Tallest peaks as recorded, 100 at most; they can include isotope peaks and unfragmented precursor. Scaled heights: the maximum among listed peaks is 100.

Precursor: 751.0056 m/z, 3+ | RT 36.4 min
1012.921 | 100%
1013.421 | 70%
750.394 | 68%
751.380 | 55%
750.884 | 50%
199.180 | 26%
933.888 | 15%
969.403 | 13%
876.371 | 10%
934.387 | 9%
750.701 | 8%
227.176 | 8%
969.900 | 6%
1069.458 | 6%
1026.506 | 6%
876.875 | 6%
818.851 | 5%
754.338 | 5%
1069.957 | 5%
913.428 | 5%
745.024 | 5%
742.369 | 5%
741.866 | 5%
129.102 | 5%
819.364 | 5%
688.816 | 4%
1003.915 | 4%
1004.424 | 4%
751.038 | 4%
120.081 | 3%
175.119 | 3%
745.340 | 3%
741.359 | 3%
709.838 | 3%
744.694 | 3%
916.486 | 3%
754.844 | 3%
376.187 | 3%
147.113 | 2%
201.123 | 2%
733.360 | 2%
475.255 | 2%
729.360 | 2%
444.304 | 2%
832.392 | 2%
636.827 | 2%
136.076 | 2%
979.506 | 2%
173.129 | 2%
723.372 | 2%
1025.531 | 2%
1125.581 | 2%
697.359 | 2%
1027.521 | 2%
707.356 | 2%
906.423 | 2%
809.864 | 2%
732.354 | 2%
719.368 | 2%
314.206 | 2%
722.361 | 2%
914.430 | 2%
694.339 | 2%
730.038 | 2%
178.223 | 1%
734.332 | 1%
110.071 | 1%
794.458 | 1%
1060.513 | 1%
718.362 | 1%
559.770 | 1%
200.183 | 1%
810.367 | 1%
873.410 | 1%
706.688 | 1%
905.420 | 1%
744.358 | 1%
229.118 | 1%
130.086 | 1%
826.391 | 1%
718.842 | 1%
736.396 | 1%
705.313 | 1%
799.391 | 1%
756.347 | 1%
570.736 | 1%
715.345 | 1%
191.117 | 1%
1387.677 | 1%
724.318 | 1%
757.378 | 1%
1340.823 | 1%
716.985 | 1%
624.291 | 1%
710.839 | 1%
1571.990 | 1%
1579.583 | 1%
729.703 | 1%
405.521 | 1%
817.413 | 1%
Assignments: 175.119 y1, 444.304 y3, 817.413 y6, 916.486 y7, 559.770 y9^2+, 624.291 y10^2+, 688.816 y11^2+, 754.338 y12^2+, 818.851 y13^2+, 876.371 y14^2+, 933.888 y15^2+, 969.403 y16^2+, 1012.921 y17^2+, 1069.458 y18^2+, 227.176 b2, 314.206 b3, 809.864 y13-H2O^2+, 1003.915 y17-H2O^2+, 199.180 a2, 745.340 p-NH3^3+, 173.129 internal-IS-CO, 201.123 internal-IS, 229.118 internal-VE, 200.183 a2 13C, 754.844 y12^2+ 13C, 810.367 y13-H2O^2+ 13C, 876.875 y14^2+ 13C, 934.387 y15^2+ 13C, 969.900 y16^2+ 13C, 1004.424 y17-H2O^2+ 13C, 1013.421 y17^2+ 13C, 1069.957 y18^2+ 13C
Rank 1: LISADDEMEESDVEEDLRR (99%)
Mods: none
Calculated monoisotopic mass: 2249.9958 Da
Precursor error: -0.4 ppm
Explained intensity: 51%
Cleavages seen: 14 of 18
Order taken from the database: S11-D12, E14-D16, L17-R18

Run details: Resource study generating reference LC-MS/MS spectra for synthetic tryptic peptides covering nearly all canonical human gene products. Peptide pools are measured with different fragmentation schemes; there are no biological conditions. The sample: run type: standard. For these spectra the fragmentation method was HCD. No biological sample was used; the peptides were synthesised.